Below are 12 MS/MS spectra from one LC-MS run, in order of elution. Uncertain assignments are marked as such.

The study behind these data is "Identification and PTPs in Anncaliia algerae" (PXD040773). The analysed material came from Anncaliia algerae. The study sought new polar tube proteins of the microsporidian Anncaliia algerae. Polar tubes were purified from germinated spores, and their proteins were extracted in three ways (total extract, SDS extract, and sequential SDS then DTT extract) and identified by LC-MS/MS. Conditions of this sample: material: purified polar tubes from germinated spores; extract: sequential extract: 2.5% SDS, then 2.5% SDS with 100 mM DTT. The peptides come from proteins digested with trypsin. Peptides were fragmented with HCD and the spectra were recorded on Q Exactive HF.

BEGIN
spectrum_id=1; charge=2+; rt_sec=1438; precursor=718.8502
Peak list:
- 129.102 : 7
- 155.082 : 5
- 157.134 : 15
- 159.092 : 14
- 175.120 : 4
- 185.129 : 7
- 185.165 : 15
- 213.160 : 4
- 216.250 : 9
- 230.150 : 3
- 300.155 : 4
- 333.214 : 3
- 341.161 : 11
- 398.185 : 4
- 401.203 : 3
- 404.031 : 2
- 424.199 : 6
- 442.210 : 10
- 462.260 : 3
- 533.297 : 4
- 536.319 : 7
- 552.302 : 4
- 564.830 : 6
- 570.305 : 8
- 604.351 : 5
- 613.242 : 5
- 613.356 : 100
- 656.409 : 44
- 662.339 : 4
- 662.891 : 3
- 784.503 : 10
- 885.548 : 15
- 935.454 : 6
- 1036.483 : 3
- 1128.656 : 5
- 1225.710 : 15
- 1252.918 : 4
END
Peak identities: 333.214 -> y(3) +VSK, 462.260 -> y(4) +E, 533.297 -> y(5) +A, 662.339 -> y(6) +E, 935.454 -> y(8) +C(+57.02)I, 1036.483 -> y(9) +T, 185.129 -> b(2) +AL, 300.155 -> b(3) +D, 401.203 -> b(4) +T, 129.102 -> y(1)-H2O, 157.134 -> a(2)
Ranked matches:
  ALDTTC(+57.02)IEAEVSK (very likely)
Elemental formula: C59H101N15O24S; Error: -0.4 ppm

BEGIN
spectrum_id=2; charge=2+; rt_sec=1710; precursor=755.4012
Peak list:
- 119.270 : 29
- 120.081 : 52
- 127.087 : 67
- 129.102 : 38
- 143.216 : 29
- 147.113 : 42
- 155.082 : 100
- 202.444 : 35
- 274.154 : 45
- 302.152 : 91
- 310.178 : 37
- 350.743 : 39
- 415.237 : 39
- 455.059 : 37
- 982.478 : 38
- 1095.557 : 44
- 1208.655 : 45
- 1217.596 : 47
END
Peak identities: 147.113 -> y(1) +K, 310.178 -> y(2) +Y, 982.478 -> y(8), 1095.557 -> y(9) +I, 1208.655 -> y(10) +L, 155.082 -> b(2) +GP, 302.152 -> b(3) +F, 415.237 -> b(4) +L, 129.102 -> y(1)-H2O, 127.087 -> a(2), 274.154 -> a(3), 120.081 -> imm F
Ranked matches:
  GPFLINSQETLYK (near certain)
Elemental formula: C70H108N16O21; Error: +0.2 ppm

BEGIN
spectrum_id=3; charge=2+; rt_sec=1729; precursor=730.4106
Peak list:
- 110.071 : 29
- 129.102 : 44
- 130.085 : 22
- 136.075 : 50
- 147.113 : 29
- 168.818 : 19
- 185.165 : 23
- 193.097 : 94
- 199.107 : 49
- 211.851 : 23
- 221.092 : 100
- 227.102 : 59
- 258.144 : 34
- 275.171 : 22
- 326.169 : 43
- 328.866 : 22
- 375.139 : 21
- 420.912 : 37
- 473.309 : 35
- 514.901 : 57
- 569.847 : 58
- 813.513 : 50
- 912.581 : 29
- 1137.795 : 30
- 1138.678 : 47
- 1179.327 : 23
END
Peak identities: 147.113 -> y(1) +K, 275.171 -> y(2) +Q, 473.309 -> y(4) +VV, 813.513 -> y(7) +NLI, 912.581 -> y(8) +V, 1138.678 -> y(10) +PE, 569.847 -> y(10)^2+, 221.092 -> b(2) +GY, 129.102 -> y(1)-H2O, 130.085 -> y(1)-NH3, 258.144 -> y(2)-NH3, 193.097 -> a(2), 199.107 -> internal-TP, 227.102 -> internal-PE, 326.169 -> internal-PEV, 136.075 -> imm Y
Ranked matches:
  GYTPEVNLIVVQK (near certain)
Elemental formula: C67H110N16O20; Error: -1.1 ppm

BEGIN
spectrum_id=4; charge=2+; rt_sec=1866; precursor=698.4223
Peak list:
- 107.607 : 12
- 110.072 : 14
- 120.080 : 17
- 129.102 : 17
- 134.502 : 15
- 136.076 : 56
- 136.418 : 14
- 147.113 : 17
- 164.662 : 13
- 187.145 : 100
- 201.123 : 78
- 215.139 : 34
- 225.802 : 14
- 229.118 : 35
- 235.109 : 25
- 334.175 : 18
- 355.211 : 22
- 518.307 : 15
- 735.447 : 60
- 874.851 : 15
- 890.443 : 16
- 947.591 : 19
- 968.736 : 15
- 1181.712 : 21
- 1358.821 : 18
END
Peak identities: 147.113 -> y(1) +K, 355.211 -> y(3) +HA, 735.447 -> y(7), 947.591 -> y(9) +VL, 1181.712 -> y(11) +SF, 215.139 -> b(2) +TI, 129.102 -> y(1)-H2O, 201.123 -> y(2)-NH3, 187.145 -> a(2), 235.109 -> internal-SF, 334.175 -> internal-SFV, 518.307 -> internal-PGIIH, 110.072 -> imm H, 120.080 -> imm F
Ranked matches:
  TISFVLPGIIHAK (very likely)
Elemental formula: C67H110N16O16; Error: +1.1 ppm

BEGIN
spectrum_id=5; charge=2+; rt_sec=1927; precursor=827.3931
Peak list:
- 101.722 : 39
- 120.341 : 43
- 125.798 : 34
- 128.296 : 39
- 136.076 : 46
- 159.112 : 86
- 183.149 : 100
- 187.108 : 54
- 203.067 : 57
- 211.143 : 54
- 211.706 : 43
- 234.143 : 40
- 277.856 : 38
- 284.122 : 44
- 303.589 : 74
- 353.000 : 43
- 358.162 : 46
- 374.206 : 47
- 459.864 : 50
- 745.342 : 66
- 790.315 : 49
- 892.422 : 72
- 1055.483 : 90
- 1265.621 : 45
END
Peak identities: 234.143 -> y(2) +SK, 892.422 -> y(7), 1055.483 -> y(8) +Y, 1265.621 -> y(10) +PI, 187.108 -> b(2) +VS, 284.122 -> b(3)-H2O, 159.112 -> a(2), 183.149 -> internal-PI-CO, 203.067 -> internal-SD, 211.143 -> internal-PI, 374.206 -> internal-PIY, 136.076 -> imm Y
Ranked matches:
  VSDSPIYFSYNFSK (very likely)
Elemental formula: C78H108N16O24; Error: -0.4 ppm

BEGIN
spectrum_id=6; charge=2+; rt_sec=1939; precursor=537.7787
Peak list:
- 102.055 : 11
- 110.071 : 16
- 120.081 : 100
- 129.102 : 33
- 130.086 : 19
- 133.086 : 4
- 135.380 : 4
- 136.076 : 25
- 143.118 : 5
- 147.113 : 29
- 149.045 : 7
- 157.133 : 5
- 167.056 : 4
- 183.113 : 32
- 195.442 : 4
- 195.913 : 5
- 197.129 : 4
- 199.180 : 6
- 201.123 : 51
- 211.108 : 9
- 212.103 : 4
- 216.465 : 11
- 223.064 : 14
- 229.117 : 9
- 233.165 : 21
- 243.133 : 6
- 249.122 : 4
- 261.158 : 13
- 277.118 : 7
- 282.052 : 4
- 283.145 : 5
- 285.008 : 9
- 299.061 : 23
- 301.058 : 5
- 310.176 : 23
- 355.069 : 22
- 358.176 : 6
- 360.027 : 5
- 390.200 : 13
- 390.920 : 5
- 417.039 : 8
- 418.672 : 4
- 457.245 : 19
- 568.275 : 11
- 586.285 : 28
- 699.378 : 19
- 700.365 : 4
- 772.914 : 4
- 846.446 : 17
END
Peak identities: 147.113 -> y(1) +K, 310.176 -> y(2) +Y, 457.245 -> y(3) +F, 586.285 -> y(4) +E, 699.378 -> y(5) +L, 846.446 -> y(6) +F, 229.117 -> b(2) +EV, 129.102 -> y(1)-H2O, 130.086 -> y(1)-NH3, 568.275 -> y(4)-H2O, 211.108 -> b(2)-H2O, 358.176 -> b(3)-H2O, 102.055 -> a(1), 201.123 -> a(2), 233.165 -> internal-FL-CO, 243.133 -> internal-LE, 249.122 -> internal-EF-CO, 261.158 -> internal-FL, 277.118 -> internal-EF, 390.200 -> internal-FLE, 120.081 -> imm F, 136.076 -> imm Y
Ranked matches:
  EVFLEFYK (near certain)
Elemental formula: C54H75N9O14; Error: -0.5 ppm

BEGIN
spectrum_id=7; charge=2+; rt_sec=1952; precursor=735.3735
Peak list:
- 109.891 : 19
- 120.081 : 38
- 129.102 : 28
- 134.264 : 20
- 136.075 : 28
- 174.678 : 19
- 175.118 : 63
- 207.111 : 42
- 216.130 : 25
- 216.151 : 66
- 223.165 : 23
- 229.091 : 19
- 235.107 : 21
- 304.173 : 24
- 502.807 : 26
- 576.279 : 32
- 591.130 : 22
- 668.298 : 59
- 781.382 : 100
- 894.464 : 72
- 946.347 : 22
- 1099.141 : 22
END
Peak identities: 175.118 -> y(1) +R, 668.298 -> y(6), 781.382 -> y(7) +I, 894.464 -> y(8) +I, 235.107 -> b(2) +SF, 576.279 -> b(5) +NNL, 207.111 -> a(2), 229.091 -> internal-NN, 120.081 -> imm F
Ranked matches:
  SFNNLIISGSFDR (very likely)
Elemental formula: C65H100N18O21; Error: +1.0 ppm

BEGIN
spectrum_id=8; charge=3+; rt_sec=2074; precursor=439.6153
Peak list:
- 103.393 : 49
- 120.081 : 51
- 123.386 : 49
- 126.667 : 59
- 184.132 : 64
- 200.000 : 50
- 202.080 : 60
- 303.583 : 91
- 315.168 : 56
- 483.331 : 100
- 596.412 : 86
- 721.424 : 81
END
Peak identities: 721.424 -> y(6), 483.331 -> b(5), 596.412 -> b(6) +I, 202.080 -> internal-SN, 315.168 -> internal-LSN, 120.081 -> imm F
Ranked matches:
  KAVIAILSNLFK (toss-up)

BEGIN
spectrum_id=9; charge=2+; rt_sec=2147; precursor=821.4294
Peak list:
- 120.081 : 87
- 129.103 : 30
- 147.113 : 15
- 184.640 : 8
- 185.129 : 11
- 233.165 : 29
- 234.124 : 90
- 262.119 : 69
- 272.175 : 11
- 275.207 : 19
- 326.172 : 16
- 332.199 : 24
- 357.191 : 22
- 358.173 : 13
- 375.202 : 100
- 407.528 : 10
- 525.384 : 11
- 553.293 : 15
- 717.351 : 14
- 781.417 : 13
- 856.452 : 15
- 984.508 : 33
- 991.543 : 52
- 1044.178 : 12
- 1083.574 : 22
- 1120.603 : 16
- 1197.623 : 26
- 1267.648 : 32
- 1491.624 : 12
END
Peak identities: 147.113 -> y(1) +K, 275.207 -> y(2) +K, 553.293 -> y(4) +YD, 781.417 -> y(6) +DL, 991.543 -> y(8) +PI, 1120.603 -> y(9) +E, 1267.648 -> y(10) +F, 262.119 -> b(2) +NF, 375.202 -> b(3) +L, 129.103 -> y(1)-H2O, 357.191 -> b(3)-H2O, 358.173 -> b(3)-NH3, 234.124 -> a(2), 326.172 -> internal-PID, 120.081 -> imm F
Ranked matches:
  NFLFEPIDLYDKK (near certain)
Elemental formula: C79H116N16O22; Error: -0.5 ppm

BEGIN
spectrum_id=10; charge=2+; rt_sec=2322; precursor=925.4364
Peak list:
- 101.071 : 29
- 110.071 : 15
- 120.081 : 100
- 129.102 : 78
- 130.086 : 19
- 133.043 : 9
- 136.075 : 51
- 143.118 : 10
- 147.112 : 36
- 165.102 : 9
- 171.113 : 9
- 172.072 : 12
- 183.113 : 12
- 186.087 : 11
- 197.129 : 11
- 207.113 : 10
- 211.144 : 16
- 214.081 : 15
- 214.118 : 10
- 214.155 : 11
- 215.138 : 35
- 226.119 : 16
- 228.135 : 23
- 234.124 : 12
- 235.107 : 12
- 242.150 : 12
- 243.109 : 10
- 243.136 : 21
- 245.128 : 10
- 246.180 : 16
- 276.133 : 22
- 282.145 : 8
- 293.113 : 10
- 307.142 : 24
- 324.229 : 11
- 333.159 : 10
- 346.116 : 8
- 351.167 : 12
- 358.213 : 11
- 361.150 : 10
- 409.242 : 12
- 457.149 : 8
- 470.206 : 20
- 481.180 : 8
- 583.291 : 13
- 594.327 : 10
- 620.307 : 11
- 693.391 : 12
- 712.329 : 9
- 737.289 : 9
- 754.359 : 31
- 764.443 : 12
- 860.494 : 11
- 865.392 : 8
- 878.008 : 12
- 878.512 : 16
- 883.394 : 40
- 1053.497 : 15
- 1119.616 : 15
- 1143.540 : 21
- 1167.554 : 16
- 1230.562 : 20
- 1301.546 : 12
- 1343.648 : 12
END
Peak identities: 147.112 -> y(1) +K, 1143.540 -> y(9), 1230.562 -> y(10) +S, 1343.648 -> y(11) +I, 620.307 -> b(6), 129.102 -> y(1)-H2O, 130.086 -> y(1)-NH3, 214.081 -> b(3)-H2O, 361.150 -> b(4)-H2O, 101.071 -> imm Q, 120.081 -> imm F, 136.075 -> imm Y
Ranked matches:
  GSSFQISPEYTMDLFK (very likely)
Elemental formula: C84H124N18O27S; Error: -1.2 ppm

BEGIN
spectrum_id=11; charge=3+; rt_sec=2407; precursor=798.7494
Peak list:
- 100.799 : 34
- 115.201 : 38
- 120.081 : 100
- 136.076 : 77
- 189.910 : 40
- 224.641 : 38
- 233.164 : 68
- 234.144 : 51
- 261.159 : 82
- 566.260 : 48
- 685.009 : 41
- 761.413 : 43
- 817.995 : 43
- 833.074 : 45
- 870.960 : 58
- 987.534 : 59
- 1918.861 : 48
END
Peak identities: 234.144 -> y(2) +SK, 987.534 -> y(9), 870.960 -> y(16)^2+, 261.159 -> b(2) +IF, 233.164 -> a(2), 120.081 -> imm F, 136.076 -> imm Y
Ranked matches:
  IFYETPPFQNGINLGNELLSK (toss-up)

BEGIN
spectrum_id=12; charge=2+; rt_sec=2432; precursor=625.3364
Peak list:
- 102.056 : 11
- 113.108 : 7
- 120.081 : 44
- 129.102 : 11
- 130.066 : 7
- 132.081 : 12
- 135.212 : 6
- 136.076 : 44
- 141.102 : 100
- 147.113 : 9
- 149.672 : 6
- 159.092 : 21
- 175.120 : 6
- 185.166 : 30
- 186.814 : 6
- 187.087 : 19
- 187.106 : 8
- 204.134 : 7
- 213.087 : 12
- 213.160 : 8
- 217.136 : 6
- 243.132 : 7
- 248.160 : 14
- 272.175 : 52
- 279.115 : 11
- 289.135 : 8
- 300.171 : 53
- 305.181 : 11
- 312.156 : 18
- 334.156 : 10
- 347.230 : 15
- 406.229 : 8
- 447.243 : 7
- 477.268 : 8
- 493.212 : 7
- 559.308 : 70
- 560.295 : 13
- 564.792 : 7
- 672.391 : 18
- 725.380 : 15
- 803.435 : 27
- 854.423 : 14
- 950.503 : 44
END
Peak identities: 147.113 -> y(1) +K, 248.160 -> y(2) +T, 347.230 -> y(3) +V, 559.308 -> y(5) +PD, 672.391 -> y(6) +L, 803.435 -> y(7) +M, 950.503 -> y(8) +F, 300.171 -> b(2) +IW, 447.243 -> b(3) +F, 129.102 -> y(1)-H2O, 272.175 -> a(2), 213.087 -> internal-PD, 279.115 -> internal-FM, 312.156 -> internal-PDV, 334.156 -> internal-WF, 120.081 -> imm F, 159.092 -> imm W
Ranked matches:
  IWFMLPDVTK (near certain)
Elemental formula: C61H92N12O14S; Error: +0.5 ppm